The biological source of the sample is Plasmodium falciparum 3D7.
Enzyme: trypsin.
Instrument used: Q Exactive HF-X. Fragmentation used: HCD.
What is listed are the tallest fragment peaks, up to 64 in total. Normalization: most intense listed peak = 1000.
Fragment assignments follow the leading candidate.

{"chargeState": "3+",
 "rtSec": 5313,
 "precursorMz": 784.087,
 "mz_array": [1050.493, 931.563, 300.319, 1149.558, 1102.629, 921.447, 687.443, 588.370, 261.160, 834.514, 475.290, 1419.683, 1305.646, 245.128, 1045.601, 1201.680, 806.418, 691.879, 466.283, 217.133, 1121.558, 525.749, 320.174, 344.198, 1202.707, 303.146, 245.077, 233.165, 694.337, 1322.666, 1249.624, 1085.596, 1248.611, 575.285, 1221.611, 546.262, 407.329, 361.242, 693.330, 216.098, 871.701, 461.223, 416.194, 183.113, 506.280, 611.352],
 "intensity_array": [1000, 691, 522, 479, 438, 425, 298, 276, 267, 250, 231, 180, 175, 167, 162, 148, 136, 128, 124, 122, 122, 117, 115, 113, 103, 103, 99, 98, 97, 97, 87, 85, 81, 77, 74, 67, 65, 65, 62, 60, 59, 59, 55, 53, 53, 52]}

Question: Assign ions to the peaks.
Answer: 361.242 is y3+ +TLK; 475.290 is y4+ +N; 588.370 is y5+ +I; 687.443 is y6+ +V; 834.514 is y7+ +F; 931.563 is y8+ +P; 466.283 is y8++; 1045.601 is y9+ +N; 1102.629 is y10+ +G; 1201.680 is y11+ +V; 320.174 is b2+ +YR; 546.262 is b4+ +PE; 693.330 is b5+ +F; 806.418 is b6+ +L; 921.447 is b7+ +D; 461.223 is b7++; 1050.493 is b8+ +E; 525.749 is b8++; 1149.558 is b9+ +V; 575.285 is b9++; 1248.611 is b10+ +V; 1305.646 is b11+ +G; 1419.683 is b12+ +N; 1085.596 is y10-NH3+; 303.146 is b2-NH3+; 1121.558 is a9+; 216.098 is NT internal; 217.133 is PF-CO internal; 233.165 is FL-CO internal; 245.077 is DE internal; 245.128 is PF internal; 261.160 is FL internal; 344.198 is PFV internal; 416.194 is GNPF internal; 1249.624 is b10+ isotope

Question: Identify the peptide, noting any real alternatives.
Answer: YRPEFLDEVVGNPFVINTLK
Estimated probability: 0.99
Could also be: nothing close

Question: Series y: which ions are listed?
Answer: y3, y4, y5, y6, y7, y8, y9, y10 and y11.